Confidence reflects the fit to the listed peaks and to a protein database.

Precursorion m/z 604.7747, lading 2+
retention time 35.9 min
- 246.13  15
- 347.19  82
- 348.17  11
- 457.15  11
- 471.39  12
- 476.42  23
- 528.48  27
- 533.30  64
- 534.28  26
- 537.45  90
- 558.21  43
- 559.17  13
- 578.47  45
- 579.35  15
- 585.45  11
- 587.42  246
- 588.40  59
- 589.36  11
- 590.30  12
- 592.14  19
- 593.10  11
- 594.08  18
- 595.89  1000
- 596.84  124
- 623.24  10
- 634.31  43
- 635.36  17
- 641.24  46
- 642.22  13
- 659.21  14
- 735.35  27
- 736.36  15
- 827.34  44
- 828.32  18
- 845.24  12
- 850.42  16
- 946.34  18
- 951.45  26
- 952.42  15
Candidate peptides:
  QETDTTWTAR (confidence 0.90)
Chemical formula: C50H77N15O20
Theoretical neutral mass: 1207.5469 Da
Error: -10.0 ppm
Explained intensity: 60%
Measured neutral mass: 1207.535 Da
Residues whose order the peaks leave open: Q1-E2, T3-D4, T8-R10
What each peak is: y3 (347.19) | y4 (533.30) | y5 (634.31) | y6 (735.35) | y8 (951.45) | y8++ (476.42) | b5-NH3 (558.21) | precursor-H2O++ (595.89) | y4 M+1 (534.28) | b5-NH3 M+1 (559.17) | y5 M+1 (635.36) | y6 M+1 (736.36) | y8 M+1 (952.42)

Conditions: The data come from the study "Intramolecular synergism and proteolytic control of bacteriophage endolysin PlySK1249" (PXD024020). The study covers Streptococcus agalactiae FSL S3-026 and Streptococcus dysgalactiae subsp. equisimilis SK1249. Digest: trypsin. Fragment m/z values are accurate only to about 0.5.